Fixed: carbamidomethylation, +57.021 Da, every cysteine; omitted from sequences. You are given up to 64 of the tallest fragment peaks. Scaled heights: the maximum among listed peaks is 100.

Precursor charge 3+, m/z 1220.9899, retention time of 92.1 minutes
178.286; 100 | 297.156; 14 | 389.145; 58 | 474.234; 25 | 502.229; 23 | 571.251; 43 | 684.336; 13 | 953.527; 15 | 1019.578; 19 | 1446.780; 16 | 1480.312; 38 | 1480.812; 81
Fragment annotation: 1019.578 y9, 1446.780 y13, 1480.312 y27^2+, 389.145 b3 +(-17.03)-QYN, 502.229 b4 +I, 571.251 b5-H2O, 684.336 b6-H2O, 474.234 a4, 297.156 int PAQ, 1480.812 y27^2+ M+1
Best hit: (-17.03)-QYNISLPAQSLETLIPHVQVIANEPDLVSFLTK
Certainty: tentative, 60%
Observed mass: 3659.948 Da

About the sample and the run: Organism: Escherichia coli. Anti-FLAG pulldown with TEV elution; sulfo-SDA crosslinking (50-1000 µM) with UV stimulation at 365 nm; LysC/trypsin digestion; Superdex peptide SEC fractionation; nanoLC on 50 cm EASY-Spray C18; Orbitrap Fusion Lumos DDA with HCD; xiSEARCH. Experimental condition: run type: fraction series; strain: K12; material: affinity pull-down eluate from cell lysate; genotype: SPA-tagged yacL; treatment: anti-FLAG pull-down, bait YacL; extract: sulfo-SDA crosslinked tryptic peptides, peptide size exclusion fraction; fraction: SEC fraction 05. The peptides result from digestion with trypsin. MS/MS acquired on Orbitrap Fusion Lumos.